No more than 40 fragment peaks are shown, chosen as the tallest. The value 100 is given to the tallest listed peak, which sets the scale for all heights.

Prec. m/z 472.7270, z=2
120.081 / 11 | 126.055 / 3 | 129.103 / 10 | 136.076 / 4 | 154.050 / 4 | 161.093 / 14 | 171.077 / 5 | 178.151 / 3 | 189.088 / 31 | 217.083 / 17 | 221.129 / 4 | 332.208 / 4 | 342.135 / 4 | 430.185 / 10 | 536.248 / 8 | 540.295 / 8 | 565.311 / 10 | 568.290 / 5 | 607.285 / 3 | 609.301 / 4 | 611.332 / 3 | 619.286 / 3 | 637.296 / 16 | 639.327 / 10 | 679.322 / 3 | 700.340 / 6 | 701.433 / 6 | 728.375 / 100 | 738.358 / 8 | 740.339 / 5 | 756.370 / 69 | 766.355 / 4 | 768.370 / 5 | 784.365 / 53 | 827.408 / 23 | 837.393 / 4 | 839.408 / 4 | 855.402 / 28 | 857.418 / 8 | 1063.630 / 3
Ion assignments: 161.09: y(2); 565.31: y(5); 728.38: y(6); 857.42: y(7); 217.08: b(2); 536.25: b(4); 637.30: b(5); 784.37: b(6); 855.40: b(7); 839.41: y(7)-H2O; 619.29: b(5)-H2O; 766.36: b(6)-H2O; 837.39: b(7)-H2O; 189.09: a(2); 609.30: a(5); 756.37: a(6); 827.41: a(7); 568.29: int(YRTF); 120.08: imm(F); 136.08: imm(Y)
Possible peptides:
* SEYRTFAA [confident, 99%]
Modified residues: none
Elemental formula: C42H61N11O14
Theoretical neutral mass: 943.4399 Da
Error: -0.5 ppm
Intensity explained: 79%
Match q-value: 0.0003
Neutral mass: 943.439 Da
Order taken from the database: none

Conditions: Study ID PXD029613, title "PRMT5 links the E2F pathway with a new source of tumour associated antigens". This one is from Homo sapiens. The sample: strain: HCT116; material: colon cancer cells. Enzyme field: none; sample not digested. The measurements were made on Orbitrap Fusion Lumos.